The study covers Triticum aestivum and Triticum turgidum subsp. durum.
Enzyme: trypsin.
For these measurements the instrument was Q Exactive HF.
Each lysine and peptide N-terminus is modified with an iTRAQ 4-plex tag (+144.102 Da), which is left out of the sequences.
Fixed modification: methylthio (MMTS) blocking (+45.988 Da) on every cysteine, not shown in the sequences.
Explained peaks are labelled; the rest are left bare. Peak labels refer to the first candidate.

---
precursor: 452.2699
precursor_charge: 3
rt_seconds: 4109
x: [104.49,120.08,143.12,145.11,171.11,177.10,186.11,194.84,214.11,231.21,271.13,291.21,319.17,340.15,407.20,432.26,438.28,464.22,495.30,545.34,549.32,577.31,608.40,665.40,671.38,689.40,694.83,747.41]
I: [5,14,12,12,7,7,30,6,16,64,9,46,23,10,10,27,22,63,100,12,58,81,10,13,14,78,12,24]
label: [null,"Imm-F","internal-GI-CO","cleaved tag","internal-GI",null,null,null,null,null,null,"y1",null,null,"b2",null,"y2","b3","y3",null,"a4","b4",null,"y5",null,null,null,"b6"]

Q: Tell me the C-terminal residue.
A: Lysine, symbol K.

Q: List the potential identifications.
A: FDGILGLGFK
Match confidence: secure, 99%

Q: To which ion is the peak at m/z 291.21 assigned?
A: mz=291.21; ion=y1; description=the last residue (K), charge 1+

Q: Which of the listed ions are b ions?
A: b2, b3, b4 and b6.